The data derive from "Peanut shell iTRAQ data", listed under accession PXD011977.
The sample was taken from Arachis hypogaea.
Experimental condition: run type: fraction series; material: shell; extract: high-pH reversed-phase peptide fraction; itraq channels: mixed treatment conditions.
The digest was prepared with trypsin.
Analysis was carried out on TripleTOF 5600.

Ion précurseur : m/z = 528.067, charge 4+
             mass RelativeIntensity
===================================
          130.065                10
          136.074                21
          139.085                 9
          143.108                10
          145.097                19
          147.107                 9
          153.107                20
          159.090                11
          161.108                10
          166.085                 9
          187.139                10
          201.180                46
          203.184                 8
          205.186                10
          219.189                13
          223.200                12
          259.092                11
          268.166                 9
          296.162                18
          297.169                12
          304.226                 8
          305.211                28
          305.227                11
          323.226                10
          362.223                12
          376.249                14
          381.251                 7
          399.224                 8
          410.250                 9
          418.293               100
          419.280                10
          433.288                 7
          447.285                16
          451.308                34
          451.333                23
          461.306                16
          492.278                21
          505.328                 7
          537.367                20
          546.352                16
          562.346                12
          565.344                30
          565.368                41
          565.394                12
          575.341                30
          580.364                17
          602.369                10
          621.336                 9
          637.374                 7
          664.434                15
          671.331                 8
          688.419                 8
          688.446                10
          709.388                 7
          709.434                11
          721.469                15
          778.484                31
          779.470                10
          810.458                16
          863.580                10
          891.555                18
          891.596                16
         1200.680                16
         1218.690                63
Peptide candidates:
  (itraq8)-IFVGGLPPTLTEEK(itraq8), confident, 99%
Mods: an iTRAQ 8-plex tag on the N-terminus and an iTRAQ 8-plex tag on K14; Elemental formula: C84[13C]14H161N21[15N]2O27; Matched intensity: 40%; Cleavages seen: 8 of 13; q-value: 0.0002
Assigned peaks: internal-GLP = 268.17 | internal-PPT = 296.16 | whole tag = 305.21 | b1 = 418.29 | a2 = 537.37 | y2-H2O = 562.35 | b2 = 565.37 | y2 = 580.36 | b3 = 664.43 | internal-PTLTEE = 671.33 | b4 = 721.47 | b5 = 778.48 | y4 = 810.46 | b6 = 891.56 | y8-H2O = 1200.68 | y8 = 1218.69